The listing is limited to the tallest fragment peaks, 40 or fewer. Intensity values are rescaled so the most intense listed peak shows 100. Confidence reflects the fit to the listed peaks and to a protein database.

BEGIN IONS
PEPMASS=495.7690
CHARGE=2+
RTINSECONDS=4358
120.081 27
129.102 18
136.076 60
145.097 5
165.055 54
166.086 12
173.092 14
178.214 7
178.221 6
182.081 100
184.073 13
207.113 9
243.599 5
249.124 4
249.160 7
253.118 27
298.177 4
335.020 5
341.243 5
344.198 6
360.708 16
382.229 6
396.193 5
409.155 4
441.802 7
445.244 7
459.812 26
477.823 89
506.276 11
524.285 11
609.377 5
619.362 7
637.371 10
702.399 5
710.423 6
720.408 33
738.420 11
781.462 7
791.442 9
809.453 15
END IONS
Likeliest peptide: KFFTLTAY - 99%
Mods: none | Theoretical neutral mass: 989.5222 Da | Share of listed intensity explained: 56% | Backbone bonds with an ion: 4 of 7 | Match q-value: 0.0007 | From protein: UDP-glucuronosyltransferase 1A4 (UGT1A4, P22310) | Taxon: Homo sapiens
Peak annotations: y1 = 182.081, y2 = 253.118, b4 = 524.285, b5 = 637.371, b6 = 738.420, b7 = 809.453, b4-18 = 506.276, b5-18 = 619.362, b6-18 = 720.408, b6-18^2+ = 360.708, b7-18 = 791.442, a5 = 609.377, a6 = 710.423, a7 = 781.462, TA-28 internal = 145.097, TA internal = 173.092, FT internal = 249.124, FFT internal = 396.193, F immonium = 120.081, Y immonium = 136.076

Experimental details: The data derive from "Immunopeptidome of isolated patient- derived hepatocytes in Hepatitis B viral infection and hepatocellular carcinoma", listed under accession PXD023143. Species sampled: Homo sapiens. The sample: extract: HLA-I bound peptides (immunoprecipitation). The peptides were measured without protease digestion. Acquisition details: instrument Orbitrap Fusion Lumos, fragmentation HCD.